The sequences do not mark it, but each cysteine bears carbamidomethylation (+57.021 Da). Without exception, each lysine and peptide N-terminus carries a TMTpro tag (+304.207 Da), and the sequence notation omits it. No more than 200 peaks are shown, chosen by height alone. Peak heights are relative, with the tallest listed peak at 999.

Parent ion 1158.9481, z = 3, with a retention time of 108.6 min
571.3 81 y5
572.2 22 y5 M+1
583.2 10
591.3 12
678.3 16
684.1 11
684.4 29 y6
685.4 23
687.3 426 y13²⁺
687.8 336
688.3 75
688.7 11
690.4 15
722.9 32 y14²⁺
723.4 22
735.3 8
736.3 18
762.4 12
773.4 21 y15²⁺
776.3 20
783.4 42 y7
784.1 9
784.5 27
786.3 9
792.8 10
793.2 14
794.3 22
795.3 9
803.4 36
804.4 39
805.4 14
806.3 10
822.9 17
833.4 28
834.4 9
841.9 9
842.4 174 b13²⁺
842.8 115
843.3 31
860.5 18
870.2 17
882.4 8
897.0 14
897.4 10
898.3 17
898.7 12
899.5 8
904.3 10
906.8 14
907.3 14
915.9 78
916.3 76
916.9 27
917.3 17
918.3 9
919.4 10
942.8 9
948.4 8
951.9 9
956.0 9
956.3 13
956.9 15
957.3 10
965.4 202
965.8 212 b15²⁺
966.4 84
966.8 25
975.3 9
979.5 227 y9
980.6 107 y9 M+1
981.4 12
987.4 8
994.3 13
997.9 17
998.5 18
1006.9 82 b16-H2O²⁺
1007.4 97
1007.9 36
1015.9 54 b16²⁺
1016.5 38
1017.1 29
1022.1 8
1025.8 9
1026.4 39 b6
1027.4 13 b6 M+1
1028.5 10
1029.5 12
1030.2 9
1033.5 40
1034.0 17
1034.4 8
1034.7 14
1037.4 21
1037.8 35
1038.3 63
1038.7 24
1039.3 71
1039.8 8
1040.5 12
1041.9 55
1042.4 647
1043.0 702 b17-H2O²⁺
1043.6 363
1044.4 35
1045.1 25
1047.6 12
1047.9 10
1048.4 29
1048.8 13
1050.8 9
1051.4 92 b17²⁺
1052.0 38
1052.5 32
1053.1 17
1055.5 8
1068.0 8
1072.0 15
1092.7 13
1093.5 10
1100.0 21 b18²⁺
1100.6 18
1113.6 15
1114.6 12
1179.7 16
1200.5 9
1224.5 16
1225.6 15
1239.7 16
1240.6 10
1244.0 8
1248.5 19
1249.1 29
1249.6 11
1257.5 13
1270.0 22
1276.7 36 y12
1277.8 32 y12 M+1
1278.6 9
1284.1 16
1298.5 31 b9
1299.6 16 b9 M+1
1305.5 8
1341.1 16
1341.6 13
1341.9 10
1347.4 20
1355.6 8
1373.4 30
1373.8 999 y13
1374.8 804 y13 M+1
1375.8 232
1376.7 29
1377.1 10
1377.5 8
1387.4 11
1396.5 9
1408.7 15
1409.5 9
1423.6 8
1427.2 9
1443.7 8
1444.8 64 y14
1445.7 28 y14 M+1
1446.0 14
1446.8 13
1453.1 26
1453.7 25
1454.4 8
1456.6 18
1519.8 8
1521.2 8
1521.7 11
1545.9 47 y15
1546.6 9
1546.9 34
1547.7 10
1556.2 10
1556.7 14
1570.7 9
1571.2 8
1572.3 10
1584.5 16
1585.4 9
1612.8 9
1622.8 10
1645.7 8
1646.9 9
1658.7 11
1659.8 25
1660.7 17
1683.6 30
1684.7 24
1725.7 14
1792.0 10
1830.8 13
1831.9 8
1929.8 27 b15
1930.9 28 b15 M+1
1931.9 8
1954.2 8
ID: ATEEYQSGQGTQVFVTAPPSLPVVIGPLER (strong)
Chemical formula: C150[13C]7H249N37[15N]2O49
Theoretical neutral mass: 3473.8367 Da
Organism: Macaca mulatta
Observed mass: 3473.822 Da

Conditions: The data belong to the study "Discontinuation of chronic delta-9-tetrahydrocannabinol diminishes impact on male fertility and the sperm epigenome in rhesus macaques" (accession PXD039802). Sample from Macaca mulatta. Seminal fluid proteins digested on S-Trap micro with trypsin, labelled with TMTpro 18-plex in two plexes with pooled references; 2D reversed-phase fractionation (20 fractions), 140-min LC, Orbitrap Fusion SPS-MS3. Experimental condition: run type: fraction series; material: seminal fluid; mixed conditions: pre-THC, moderate THC, heavy THC and post-discontinuation samples plus pooled reference. Protein digestion was performed with trypsin. Measured on Orbitrap Fusion. The fragment scans are low resolution (about ±0.5 m/z).